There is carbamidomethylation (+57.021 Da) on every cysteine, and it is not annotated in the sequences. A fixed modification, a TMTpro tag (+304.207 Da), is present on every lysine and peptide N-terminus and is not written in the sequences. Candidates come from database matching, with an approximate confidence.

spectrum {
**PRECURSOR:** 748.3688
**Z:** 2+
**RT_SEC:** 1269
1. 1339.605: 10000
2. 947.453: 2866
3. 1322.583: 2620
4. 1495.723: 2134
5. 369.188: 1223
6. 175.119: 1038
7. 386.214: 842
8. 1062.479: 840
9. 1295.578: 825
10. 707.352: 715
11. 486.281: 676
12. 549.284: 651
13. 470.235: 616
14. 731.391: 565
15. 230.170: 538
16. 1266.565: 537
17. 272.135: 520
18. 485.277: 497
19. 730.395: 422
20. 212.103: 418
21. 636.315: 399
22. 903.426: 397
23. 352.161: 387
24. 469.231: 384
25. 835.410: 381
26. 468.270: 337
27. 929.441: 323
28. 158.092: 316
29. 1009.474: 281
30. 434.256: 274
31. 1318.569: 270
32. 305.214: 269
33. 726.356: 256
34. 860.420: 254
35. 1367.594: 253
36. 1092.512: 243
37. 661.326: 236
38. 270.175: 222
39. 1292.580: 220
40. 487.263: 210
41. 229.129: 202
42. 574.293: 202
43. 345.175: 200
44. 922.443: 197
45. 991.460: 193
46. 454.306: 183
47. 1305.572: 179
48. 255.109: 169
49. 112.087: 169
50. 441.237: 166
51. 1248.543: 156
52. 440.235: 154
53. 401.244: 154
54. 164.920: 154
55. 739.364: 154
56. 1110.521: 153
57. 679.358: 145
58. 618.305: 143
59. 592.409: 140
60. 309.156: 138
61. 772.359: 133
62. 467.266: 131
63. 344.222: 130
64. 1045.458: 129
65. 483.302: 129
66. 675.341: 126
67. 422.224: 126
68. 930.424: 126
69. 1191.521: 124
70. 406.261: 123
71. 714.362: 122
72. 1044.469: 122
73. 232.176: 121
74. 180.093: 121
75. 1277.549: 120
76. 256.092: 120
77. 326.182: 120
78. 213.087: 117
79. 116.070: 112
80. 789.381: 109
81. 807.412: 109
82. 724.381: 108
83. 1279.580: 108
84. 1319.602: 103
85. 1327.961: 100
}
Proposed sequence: EDSAQSSTPNR
Match probability: 0.99
Also possible: -
Elemental formula: C53[13C]7H99N17[15N]2O25 | Monoisotopic mass: 1494.7235 Da | Error: -0.3 ppm | Bond coverage: 9 of 10 | Order not shown by the fragments: P9-N10
Identified fragments:
y1	175.119
y3	386.214
y4	487.263
y5	574.293
y6	661.326
y7	789.381
y8	860.420
y9	947.453
y10	1062.479
b1	434.256
b2	549.284
b3	636.315
b4	707.352
b5	835.410
b6	922.443
b7	1009.474
b8	1110.521
y1-NH3	158.092
y2-NH3	272.135
y3-NH3	369.188
y4-NH3	470.235
y7-NH3	772.359
y9-H2O	929.441
y9-NH3	930.424
y10-H2O	1044.469
y10-NH3	1045.458
b3-H2O	618.305
b7-H2O	991.460
b8-H2O	1092.512
a1	406.261
a4	679.358
a5	807.412
prec-H2O++	739.364
prec	1495.723
imm R-NH3	112.087
intact tag	305.214

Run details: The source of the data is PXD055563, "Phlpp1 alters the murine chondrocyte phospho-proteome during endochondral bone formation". Organism(s): Mus musculus. Experimental condition: material: chondrocytes; extract: total protein (unenriched); fraction: 05. Cleaved with trypsin. Run on Orbitrap Fusion Lumos.